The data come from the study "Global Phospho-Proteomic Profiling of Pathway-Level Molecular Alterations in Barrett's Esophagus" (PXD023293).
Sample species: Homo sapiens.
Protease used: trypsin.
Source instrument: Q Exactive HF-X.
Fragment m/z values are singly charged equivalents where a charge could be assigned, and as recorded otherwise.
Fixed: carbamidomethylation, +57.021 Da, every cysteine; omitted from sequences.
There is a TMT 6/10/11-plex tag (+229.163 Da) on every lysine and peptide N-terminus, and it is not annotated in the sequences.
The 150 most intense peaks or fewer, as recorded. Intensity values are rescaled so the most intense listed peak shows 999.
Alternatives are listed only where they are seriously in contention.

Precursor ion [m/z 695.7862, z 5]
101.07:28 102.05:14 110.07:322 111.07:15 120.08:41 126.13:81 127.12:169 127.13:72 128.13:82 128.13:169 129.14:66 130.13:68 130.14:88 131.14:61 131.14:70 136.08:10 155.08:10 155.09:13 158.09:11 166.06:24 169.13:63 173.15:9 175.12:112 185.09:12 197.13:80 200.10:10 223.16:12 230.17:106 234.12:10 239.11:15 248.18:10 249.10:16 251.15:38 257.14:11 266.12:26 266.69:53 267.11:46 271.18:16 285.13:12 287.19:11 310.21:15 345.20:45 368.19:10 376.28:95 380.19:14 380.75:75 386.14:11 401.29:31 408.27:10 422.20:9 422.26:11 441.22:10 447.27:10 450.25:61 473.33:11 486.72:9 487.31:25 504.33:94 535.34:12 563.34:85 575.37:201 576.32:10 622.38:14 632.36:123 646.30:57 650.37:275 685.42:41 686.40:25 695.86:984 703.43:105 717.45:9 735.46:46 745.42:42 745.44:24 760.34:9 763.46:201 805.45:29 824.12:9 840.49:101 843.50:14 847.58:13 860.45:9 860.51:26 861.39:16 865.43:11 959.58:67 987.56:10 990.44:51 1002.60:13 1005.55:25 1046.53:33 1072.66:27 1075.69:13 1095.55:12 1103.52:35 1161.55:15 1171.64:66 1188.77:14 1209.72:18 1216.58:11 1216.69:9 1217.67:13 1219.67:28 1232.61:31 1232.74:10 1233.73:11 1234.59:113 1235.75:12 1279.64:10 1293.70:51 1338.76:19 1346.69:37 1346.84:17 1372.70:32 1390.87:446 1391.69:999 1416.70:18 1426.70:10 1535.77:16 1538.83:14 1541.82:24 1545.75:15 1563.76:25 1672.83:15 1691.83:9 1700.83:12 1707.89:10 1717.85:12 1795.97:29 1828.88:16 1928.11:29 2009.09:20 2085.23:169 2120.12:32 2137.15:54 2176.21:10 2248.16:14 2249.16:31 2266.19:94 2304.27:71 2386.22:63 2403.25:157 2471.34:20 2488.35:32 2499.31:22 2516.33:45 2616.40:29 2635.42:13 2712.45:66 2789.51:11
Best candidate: GYISIPVIHEQNVTRPAAQPSFHQAQK
Probability correct: 0.99
Molecular formula: C151[13C]8H250N42[15N]2O43 | Error: +0.2 ppm | Bonds covered: 21 of 26 | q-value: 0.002 | Source protein: BAG family molecular chaperone regulator 3 (BAG3, O95817) | Observed mass: 3473.895 Da | Stretches of unproven order: N12-V13, T14-R15, P16-A18, P20-S21
Ions assigned: 101.07 immonium Q, 102.05 immonium E, 110.07 immonium H, 111.07 immonium H M+1, 120.08 immonium F, 126.13 reporter ion, 127.12 reporter ion, 127.13 reporter ion, 128.13 reporter ion, 128.13 reporter ion, 129.14 reporter ion, 130.13 reporter ion, 130.14 reporter ion, 131.14 reporter ion, 131.14 reporter ion, 136.08 immonium Y, 169.13 internal PV-CO, 185.09 internal PS, 197.13 internal PV, 200.10 internal AQ, 223.16 internal IH-CO, 230.17 tag ion, 239.11 internal HE-CO, 249.10 internal HE-H2O, 251.15 internal IH, 257.14 internal FH-CO, 266.12 internal HQ, 267.11 internal HE, 285.13 internal FH, 287.19 b1, 310.21 internal IPV, 368.19 internal PAAQ, 376.28 y1, 380.19 internal IHE, 422.26 a2, 447.27 internal PVIH, 450.25 b2, 487.31 y2-NH3, 504.33 y2, 535.34 a3, 563.34 b3, 575.37 y3, 576.32 internal PVIHE, 622.38 a4, 650.37 b4, 685.42 y4-H2O, 686.40 y4-NH3, 703.43 y4, 735.46 a5, 745.44 b5-H2O, 763.46 b5, 840.49 y5, 860.51 b6, 959.58 b7, 987.56 y6, 1072.66 b8, 1171.64 y8, 1209.72 b9, 1338.76 b10, 1538.83 y12, 1541.82 b26-NH3^2, 1795.97 y14, 2009.09 y16, 2120.12 y17-NH3, 2137.15 y17, 2176.21 b18, 2248.16 y18-H2O, 2249.16 y18-NH3, 2266.19 y18, 2304.27 b19, 2386.22 y19-NH3, 2403.25 y19, 2471.34 b21-NH3, 2488.35 b21, 2499.31 y20-NH3, 2516.33 y20, 2635.42 b22, 2712.45 y22